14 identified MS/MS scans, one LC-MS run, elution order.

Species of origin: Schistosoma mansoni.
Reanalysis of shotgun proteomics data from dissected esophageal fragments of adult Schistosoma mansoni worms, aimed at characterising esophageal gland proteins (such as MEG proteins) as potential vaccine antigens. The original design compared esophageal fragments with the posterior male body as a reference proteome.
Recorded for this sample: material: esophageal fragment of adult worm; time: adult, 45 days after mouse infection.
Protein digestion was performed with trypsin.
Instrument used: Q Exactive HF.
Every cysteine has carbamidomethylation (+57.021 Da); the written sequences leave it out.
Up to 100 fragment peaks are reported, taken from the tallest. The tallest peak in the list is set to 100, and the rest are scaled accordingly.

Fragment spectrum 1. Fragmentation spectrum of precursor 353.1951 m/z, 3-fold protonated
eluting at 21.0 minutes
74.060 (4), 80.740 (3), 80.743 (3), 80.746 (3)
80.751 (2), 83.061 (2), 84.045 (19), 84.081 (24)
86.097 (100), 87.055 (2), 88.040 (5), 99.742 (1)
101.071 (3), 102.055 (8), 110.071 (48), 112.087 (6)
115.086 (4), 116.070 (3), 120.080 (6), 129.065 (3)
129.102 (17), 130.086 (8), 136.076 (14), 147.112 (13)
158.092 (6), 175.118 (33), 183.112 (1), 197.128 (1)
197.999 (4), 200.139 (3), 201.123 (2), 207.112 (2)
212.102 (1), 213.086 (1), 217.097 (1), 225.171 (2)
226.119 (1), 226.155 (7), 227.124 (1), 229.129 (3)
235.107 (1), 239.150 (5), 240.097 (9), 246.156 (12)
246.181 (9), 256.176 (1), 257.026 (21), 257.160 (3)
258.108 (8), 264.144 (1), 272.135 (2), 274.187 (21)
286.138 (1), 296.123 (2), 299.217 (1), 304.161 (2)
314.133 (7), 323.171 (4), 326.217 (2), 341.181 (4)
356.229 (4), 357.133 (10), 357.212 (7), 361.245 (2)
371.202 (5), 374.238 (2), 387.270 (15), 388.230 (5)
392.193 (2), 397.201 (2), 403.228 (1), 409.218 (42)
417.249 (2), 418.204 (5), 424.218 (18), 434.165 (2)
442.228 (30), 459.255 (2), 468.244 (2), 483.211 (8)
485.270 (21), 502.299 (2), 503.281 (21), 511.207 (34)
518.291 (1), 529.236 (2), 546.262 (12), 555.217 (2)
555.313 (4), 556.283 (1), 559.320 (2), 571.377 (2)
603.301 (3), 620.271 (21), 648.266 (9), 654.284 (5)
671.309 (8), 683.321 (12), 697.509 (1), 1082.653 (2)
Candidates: {"VRDQGDIVR": "99%"}
Elemental formula: C43H76N16O15
Calculated monoisotopic mass: 1056.5676 Da
Explained intensity: 33%
Backbone bonds with an ion: 7 of 8
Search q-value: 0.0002
Order taken from the database: V1-R2
Annotation: 175.118: y1 | 274.187: y2 | 387.270: y3 | 502.299: y4 | 559.320: y5 | 256.176: b2 | 371.202: b3 | 556.283: b5 | 671.309: b6 | 158.092: y1-NH3 | 257.160: y2-NH3 | 485.270: y4-NH3 | 239.150: b2-NH3 | 120.080: b2-NH3++ | 654.284: b6-NH3 | 286.138: internal-GDI | 84.045: immonium Q-NH3 | 86.097: immonium L/I | 88.040: immonium D | 101.071: immonium Q | 112.087: immonium R-NH3

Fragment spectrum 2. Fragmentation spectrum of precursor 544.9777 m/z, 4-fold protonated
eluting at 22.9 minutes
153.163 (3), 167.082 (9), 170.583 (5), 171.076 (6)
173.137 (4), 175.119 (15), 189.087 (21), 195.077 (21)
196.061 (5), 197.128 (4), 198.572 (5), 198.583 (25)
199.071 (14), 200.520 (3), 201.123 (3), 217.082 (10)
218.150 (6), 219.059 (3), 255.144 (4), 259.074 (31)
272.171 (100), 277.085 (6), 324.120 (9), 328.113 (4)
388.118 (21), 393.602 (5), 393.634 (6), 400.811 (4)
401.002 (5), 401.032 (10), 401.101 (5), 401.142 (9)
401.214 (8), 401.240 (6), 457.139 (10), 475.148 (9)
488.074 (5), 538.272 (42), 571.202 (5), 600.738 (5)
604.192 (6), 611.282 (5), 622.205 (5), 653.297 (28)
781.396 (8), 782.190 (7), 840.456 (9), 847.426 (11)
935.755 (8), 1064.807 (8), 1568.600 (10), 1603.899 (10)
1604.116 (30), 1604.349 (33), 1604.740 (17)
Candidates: {"EM[+15.9949]ESELSENDDTKDHEPR": "90%"}
Elemental formula: C85H133N25O40S
Calculated monoisotopic mass: 2175.8862 Da
Explained intensity: 50%
Backbone bonds with an ion: 8 of 17
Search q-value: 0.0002
Order taken from the database: E1-M2, E3-E5, L6-T12
Annotation: 175.119: y1 | 272.171: y2 | 401.214: y3 | 538.272: y4 | 653.297: y5 | 781.396: y6 | 277.085: b2 | 622.205: b5 | 255.144: y2-NH3 | 259.074: b2-H2O | 388.118: b3-H2O | 475.148: b4-H2O | 604.192: b5-H2O | 189.087: internal-ES-CO | 199.071: internal-ES-H2O | 201.123: internal-LS | 217.082: internal-ES

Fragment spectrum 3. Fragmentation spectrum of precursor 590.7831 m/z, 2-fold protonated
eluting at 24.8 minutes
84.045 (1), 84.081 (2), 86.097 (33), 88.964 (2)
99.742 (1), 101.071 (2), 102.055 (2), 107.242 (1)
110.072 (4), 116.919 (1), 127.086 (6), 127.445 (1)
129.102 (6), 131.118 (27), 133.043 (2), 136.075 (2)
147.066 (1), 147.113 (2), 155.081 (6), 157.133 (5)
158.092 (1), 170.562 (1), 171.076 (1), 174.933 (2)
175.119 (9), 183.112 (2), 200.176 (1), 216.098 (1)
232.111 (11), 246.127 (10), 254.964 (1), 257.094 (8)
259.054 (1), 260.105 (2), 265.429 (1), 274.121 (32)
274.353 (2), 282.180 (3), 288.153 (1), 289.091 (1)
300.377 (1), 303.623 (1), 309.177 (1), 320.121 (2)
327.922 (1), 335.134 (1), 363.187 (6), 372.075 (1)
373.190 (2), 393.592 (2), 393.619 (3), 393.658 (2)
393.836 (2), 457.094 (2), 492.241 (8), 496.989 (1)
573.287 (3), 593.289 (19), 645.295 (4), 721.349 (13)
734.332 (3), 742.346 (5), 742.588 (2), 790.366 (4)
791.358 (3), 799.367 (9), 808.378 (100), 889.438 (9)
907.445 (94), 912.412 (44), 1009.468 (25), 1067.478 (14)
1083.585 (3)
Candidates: {"LCVSQTSTER": "99%"}
Elemental formula: C46H81N15O19S
Calculated monoisotopic mass: 1179.5554 Da
Explained intensity: 63%
Backbone bonds with an ion: 7 of 9
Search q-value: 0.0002
Order taken from the database: S7-E9
Annotation: 175.119: y1 | 492.241: y4 | 593.289: y5 | 721.349: y6 | 808.378: y7 | 907.445: y8 | 1067.478: y9 | 274.121: b2 | 373.190: b3 | 158.092: y1-NH3 | 790.366: y7-H2O | 791.358: y7-NH3 | 889.438: y8-H2O | 246.127: a2 | 216.098: internal-SQ | 232.111: internal-CV-CO | 260.105: internal-CV | 84.045: immonium E-H2O | 86.097: immonium L/I | 101.071: immonium Q | 102.055: immonium E | 133.043: immonium C(cam)

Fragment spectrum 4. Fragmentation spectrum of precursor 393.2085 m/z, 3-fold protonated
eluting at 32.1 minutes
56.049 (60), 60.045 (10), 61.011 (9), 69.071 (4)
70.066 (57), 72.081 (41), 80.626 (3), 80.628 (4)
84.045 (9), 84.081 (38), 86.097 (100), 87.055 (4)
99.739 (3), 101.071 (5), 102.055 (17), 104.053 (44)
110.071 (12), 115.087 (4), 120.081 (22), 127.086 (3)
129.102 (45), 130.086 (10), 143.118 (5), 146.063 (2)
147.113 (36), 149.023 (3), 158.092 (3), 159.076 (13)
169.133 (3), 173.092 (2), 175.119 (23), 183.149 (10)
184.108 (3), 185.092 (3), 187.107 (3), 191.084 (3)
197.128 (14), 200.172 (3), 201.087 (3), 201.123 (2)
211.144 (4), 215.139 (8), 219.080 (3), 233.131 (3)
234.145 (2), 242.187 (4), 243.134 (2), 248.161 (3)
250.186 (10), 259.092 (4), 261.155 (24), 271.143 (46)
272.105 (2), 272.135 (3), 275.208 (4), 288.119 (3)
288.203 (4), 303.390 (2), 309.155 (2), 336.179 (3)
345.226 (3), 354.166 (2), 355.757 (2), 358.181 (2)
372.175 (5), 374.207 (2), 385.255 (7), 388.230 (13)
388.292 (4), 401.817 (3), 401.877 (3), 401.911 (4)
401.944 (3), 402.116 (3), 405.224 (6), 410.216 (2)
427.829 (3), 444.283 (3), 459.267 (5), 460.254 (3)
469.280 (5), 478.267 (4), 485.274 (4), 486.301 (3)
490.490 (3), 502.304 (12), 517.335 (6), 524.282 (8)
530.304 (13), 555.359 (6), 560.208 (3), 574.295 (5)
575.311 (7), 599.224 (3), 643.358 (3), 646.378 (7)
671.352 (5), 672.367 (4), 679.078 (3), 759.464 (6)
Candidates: {"MSAEIEELKK": "99%"}
Elemental formula: C50H88N12O18S
Calculated monoisotopic mass: 1176.6060 Da
Explained intensity: 37%
Backbone bonds with an ion: 7 of 9
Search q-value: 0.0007
Order taken from the database: M1-S2, A3-E4
Annotation: 147.113: y1 | 275.208: y2 | 388.292: y3 | 517.335: y4 | 646.378: y5 | 759.464: y6 | 219.080: b2 | 129.102: y1-H2O | 130.086: y1-NH3 | 272.105: b3-H2O | 191.084: a2 | 288.119: internal-SAE | 354.166: internal-EIE-H2O | 372.175: internal-EIE | 60.045: immonium S | 84.045: immonium E-H2O | 84.081: immonium K-NH3 | 86.097: immonium L/I | 102.055: immonium E | 104.053: immonium M
Likely co-fragmented peptide: KYPLM[+15.9949]AAVNR [z=3] - 175.119: y1 | 388.230: y3 | 459.267: y4 | 502.304: b4 | 530.304: y5

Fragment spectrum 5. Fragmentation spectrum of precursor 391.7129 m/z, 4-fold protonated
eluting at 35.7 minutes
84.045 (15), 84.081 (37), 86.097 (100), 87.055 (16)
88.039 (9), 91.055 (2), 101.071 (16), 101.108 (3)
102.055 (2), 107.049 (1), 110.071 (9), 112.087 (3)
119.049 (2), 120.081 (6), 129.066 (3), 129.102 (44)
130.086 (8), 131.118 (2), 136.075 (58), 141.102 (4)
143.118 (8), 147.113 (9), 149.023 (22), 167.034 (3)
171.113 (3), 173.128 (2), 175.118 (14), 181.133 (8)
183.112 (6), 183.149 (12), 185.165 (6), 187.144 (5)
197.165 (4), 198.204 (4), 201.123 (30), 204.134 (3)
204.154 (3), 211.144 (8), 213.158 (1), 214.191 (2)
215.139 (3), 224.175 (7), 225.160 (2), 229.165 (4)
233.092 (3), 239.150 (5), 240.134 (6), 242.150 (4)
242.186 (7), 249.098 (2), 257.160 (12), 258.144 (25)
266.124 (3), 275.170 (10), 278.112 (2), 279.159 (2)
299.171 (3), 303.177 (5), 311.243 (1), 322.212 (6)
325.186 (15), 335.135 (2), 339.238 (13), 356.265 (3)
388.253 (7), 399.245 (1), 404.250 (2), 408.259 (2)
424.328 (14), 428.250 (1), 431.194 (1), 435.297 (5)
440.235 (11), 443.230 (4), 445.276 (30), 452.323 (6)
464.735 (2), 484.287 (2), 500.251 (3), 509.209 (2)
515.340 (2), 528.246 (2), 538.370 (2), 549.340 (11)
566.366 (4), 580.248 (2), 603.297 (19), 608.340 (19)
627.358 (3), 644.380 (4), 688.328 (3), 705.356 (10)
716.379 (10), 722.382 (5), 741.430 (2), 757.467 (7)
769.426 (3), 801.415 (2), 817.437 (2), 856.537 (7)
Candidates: {"DQHQAQVIEALRR": "99%"}
Elemental formula: C65H110N24O21
Calculated monoisotopic mass: 1562.8277 Da
Explained intensity: 23%
Backbone bonds with an ion: 7 of 12
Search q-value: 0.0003
Order taken from the database: D1-Q4, A10-R12
Annotation: 175.118: y1 | 515.340: y4 | 644.380: y5 | 757.467: y6 | 856.537: y7 | 509.209: b4 | 580.248: b5 | 627.358: y5-NH3 | 484.287: y8-NH3++ | 88.039: a1 | 84.045: immonium E-H2O | 86.097: immonium L/I | 101.071: immonium Q | 102.055: immonium E | 110.071: immonium H | 112.087: immonium R-NH3
Likely co-fragmented peptide: KIPINYGIQK [z=3] - 147.113: y1 | 242.186: b2 | 275.170: y2 | 339.238: b3 | 388.253: y3 | 445.276: y4 | 452.323: b4 | 566.366: b5 | 608.340: y5 | 722.382: y6

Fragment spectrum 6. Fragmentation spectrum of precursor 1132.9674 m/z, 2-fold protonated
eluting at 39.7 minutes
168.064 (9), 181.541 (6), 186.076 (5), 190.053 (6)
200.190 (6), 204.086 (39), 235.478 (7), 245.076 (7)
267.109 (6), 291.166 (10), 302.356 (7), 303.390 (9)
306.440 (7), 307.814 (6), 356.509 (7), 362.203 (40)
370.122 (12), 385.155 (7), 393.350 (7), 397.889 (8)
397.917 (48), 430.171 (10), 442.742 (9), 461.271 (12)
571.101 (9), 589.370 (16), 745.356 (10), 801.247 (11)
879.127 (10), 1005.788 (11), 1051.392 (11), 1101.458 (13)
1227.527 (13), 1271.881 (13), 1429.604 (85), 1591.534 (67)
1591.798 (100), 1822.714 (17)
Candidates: {"[+42.0106]-M[+15.9949]DEYEHYNYEEDKVAGSK": "90%"}
Elemental formula: C97H137N23O38S
Calculated monoisotopic mass: 2263.9216 Da
Explained intensity: 16%
Backbone bonds with an ion: 5 of 17
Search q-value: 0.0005
Order taken from the database: D2-D12, G16-K18
Annotation: 291.166: y3 | 362.203: y4 | 461.271: y5 | 589.370: y6 | 190.053: b1 | 370.122: b3-CH4SO | 1051.392: b17-NH3++

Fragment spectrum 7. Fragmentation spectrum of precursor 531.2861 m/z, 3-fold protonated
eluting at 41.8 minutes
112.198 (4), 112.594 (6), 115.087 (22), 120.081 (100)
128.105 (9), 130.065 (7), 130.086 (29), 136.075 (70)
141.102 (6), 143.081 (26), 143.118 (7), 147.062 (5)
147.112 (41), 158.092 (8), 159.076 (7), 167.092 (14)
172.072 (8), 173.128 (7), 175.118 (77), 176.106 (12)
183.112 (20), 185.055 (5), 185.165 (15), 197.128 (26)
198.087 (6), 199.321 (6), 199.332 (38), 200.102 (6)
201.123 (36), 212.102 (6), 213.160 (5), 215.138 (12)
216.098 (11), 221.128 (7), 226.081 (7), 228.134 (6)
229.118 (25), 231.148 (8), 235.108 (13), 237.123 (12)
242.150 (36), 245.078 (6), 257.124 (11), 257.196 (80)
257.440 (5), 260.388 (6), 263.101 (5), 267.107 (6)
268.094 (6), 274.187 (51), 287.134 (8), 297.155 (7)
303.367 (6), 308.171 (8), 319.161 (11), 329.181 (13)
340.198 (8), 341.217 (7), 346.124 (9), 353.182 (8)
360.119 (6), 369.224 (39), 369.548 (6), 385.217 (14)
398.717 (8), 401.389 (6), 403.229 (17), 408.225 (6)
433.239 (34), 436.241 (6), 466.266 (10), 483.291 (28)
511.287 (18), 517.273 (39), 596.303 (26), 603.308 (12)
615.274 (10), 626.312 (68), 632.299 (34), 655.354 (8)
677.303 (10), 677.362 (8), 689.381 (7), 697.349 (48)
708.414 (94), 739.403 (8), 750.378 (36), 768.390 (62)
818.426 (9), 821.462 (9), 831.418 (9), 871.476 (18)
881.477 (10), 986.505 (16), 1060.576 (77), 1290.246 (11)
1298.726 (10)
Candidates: {"AAVVNGAQLATYSQAK": "99%"}
Elemental formula: C69H114N20O23
Calculated monoisotopic mass: 1590.8366 Da
Explained intensity: 31%
Backbone bonds with an ion: 9 of 15
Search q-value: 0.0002
Order taken from the database: N5-Q8, S13-A15
Annotation: 147.112: y1 | 433.239: y4 | 596.303: y5 | 697.349: y6 | 768.390: y7 | 881.477: y8 | 626.312: y12++ | 143.081: b2 | 242.150: b3 | 341.217: b4 | 130.086: y1-NH3 | 201.123: y2-NH3 | 329.181: y3-NH3 | 750.378: y7-H2O | 115.087: a2 | 257.124: internal-GAQ | 287.134: internal-SQA | 136.075: immonium Y
Likely co-fragmented peptide: LDFTEDYPNKPPR [z=3] - 175.118: y1 | 229.118: b2 | 369.224: y3 | 708.414: y6 | 871.476: y7 | 986.505: y8

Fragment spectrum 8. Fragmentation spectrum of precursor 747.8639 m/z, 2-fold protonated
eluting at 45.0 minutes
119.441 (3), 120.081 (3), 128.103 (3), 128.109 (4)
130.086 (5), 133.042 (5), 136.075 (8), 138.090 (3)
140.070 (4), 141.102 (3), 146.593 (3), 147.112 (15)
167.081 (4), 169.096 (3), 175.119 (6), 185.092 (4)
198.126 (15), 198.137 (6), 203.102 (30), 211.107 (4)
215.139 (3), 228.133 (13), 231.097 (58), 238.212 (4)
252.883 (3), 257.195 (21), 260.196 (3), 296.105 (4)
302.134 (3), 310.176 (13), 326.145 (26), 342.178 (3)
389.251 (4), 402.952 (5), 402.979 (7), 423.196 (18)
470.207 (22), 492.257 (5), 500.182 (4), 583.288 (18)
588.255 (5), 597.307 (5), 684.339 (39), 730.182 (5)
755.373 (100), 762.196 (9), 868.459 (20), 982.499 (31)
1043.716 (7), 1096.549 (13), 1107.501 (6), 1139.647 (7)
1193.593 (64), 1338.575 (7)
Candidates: {"TEAPNNLATLCYK": "99%"}
Elemental formula: C64H103N17O22S
Calculated monoisotopic mass: 1493.7184 Da
Explained intensity: 73%
Backbone bonds with an ion: 11 of 12
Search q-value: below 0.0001
Order taken from the database: T1-E2
Annotation: 147.112: y1 | 310.176: y2 | 470.207: y3 | 583.288: y4 | 684.339: y5 | 755.373: y6 | 868.459: y7 | 982.499: y8 | 1096.549: y9 | 1193.593: y10 | 597.307: y10++ | 231.097: b2 | 302.134: b3 | 130.086: y1-NH3 | 203.102: a2 | 141.102: internal-AP-CO | 169.096: internal-AP | 215.139: internal-TL | 228.133: internal-NL | 326.145: internal-PNN | 342.178: internal-NNL | 133.042: immonium C(cam) | 136.075: immonium Y

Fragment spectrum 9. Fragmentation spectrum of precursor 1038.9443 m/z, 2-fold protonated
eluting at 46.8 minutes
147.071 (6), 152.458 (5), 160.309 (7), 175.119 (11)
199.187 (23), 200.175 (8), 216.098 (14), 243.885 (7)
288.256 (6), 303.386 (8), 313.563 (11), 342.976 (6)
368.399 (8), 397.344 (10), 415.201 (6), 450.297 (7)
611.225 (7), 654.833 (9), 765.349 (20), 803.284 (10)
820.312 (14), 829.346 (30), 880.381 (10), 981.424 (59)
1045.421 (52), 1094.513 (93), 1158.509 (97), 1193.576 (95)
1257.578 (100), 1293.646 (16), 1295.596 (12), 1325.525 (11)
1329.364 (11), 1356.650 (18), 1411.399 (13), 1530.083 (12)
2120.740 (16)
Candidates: {"TDM[+15.9949]ENNVVITDYTQM[+15.9949]DR": "90%"}
Elemental formula: C83H133N23O35S2
Calculated monoisotopic mass: 2075.8776 Da
Explained intensity: 72%
Backbone bonds with an ion: 6 of 16
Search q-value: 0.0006
Order taken from the database: T1-N6, T10-D11, Y12-D16
Annotation: 175.119: y1 | 829.346: y6 | 1045.421: y8 | 1158.509: y9 | 1257.578: y10 | 1356.650: y11 | 820.312: b7 | 765.349: y6-CH4SO | 880.381: y7-CH4SO | 981.424: y8-CH4SO | 1094.513: y9-CH4SO | 1193.576: y10-CH4SO | 803.284: b7-NH3

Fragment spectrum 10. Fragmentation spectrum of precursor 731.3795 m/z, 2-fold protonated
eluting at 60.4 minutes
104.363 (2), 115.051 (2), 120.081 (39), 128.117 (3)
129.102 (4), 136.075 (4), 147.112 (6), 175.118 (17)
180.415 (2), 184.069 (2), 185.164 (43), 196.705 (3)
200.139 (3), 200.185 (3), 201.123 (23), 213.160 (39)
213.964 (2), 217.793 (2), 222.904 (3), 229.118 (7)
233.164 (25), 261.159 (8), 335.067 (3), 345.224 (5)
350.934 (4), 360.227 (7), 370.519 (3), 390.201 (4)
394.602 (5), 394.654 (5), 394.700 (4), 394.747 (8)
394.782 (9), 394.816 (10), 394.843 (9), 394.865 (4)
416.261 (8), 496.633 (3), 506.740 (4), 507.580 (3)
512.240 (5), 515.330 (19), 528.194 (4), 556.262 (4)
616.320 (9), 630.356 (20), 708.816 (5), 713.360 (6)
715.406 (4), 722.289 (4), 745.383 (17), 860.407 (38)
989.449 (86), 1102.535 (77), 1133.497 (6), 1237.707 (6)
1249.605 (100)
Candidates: {"VIFLEDDDVAAVR": "99%"}
Elemental formula: C65H104N16O22
Calculated monoisotopic mass: 1460.7511 Da
Explained intensity: 74%
Backbone bonds with an ion: 10 of 12
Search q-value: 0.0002
Order taken from the database: V1-I2, A11-V12
Annotation: 175.118: y1 | 345.224: y3 | 416.261: y4 | 515.330: y5 | 630.356: y6 | 745.383: y7 | 860.407: y8 | 989.449: y9 | 1102.535: y10 | 1249.605: y11 | 213.160: b2 | 360.227: b3 | 185.164: a2 | 233.164: internal-IF-CO | 261.159: internal-IF | 390.201: internal-FLE | 120.081: immonium F

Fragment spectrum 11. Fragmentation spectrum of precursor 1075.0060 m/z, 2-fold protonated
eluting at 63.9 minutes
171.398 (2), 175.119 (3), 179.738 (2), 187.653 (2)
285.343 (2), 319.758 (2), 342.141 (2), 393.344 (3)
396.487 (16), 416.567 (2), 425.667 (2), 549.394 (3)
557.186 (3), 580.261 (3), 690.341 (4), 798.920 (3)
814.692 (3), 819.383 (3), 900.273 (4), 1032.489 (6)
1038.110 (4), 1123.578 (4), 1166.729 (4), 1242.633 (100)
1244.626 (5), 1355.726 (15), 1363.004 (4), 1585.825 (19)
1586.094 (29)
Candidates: {"SMSANSSELPINVESLAEDR": "90%"}
Elemental formula: C87H145N25O36S
Calculated monoisotopic mass: 2148.0005 Da
Explained intensity: 51%
Backbone bonds with an ion: 6 of 19
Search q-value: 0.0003
Order taken from the database: S1-E8, P10-I11, N12-V13, S15-D19
Annotation: 175.119: y1 | 690.341: y6 | 819.383: y7 | 1032.489: y9 | 1242.633: y11 | 1355.726: y12

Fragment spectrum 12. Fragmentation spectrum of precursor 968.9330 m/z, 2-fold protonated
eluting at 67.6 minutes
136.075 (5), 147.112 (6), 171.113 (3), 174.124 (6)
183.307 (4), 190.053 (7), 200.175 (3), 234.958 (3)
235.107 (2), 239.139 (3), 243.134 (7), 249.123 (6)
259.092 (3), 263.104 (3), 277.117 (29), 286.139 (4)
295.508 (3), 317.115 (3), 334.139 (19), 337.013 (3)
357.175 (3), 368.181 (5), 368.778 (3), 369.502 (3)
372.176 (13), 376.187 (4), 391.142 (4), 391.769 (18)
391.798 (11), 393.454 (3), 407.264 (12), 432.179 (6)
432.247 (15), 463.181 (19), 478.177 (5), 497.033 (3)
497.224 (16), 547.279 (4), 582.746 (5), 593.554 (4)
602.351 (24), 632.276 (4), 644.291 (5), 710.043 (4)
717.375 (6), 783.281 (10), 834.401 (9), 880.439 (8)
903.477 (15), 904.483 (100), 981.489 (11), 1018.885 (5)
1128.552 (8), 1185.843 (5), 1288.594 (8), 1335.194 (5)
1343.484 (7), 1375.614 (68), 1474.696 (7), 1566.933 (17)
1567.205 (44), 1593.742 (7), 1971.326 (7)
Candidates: {"ADFEVSCFTYDGIDAVK": "99%"}
Elemental formula: C86H125N19O30S
Calculated monoisotopic mass: 1935.8560 Da
Explained intensity: 32%
Backbone bonds with an ion: 11 of 16
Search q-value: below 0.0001
Order taken from the database: A1-F3, G12-I13, D14-V16
Annotation: 147.112: y1 | 432.247: y4 | 602.351: y6 | 717.375: y7 | 880.439: y8 | 981.489: y9 | 1128.552: y10 | 1288.594: y11 | 1375.614: y12 | 1474.696: y13 | 334.139: b3 | 463.181: b4 | 286.139: internal-DGI | 357.175: internal-GIDA | 376.187: internal-FEV | 136.075: immonium Y

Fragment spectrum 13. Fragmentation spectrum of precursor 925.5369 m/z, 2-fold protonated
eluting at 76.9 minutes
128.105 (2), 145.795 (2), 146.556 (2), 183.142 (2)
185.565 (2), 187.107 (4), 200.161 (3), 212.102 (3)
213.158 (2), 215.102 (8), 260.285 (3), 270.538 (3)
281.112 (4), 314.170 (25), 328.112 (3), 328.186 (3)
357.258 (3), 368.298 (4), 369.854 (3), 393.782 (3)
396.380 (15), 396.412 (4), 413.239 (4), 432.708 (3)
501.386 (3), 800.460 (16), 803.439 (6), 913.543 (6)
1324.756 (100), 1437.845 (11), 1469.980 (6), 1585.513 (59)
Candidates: {"DVVVLPNSIIPGSVLATR": "90%"}
Elemental formula: C83H144N22O25
Calculated monoisotopic mass: 1849.0673 Da
Explained intensity: 56%
Backbone bonds with an ion: 6 of 17
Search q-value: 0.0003
Order taken from the database: D1-V2, P6-I9, P11-R18
Annotation: 800.460: y8 | 913.543: y9 | 1324.756: y13 | 1437.845: y14 | 215.102: b2 | 314.170: b3 | 413.239: b4 | 187.107: a2 | 212.102: internal-PN | 213.158: internal-VL

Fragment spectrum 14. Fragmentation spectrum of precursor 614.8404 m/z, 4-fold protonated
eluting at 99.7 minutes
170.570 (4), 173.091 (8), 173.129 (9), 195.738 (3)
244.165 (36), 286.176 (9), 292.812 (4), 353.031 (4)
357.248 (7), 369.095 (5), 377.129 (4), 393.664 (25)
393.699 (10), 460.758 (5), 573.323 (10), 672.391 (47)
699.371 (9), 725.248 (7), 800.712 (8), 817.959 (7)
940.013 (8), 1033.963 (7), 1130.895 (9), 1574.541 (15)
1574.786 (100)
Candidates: {"TALVDAAGVASLLTTAETVVTDLPK": "90%"}
Elemental formula: C108H186N26O38
Calculated monoisotopic mass: 2455.3421 Da
Explained intensity: 35%
Backbone bonds with an ion: 7 of 24
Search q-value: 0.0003
Order taken from the database: T1-A2, V4-G8, V9-V19, T21-D22, P24-K25
Annotation: 244.165: y2 | 357.248: y3 | 573.323: y5 | 672.391: y6 | 173.091: b2 | 286.176: b3 | 699.371: b8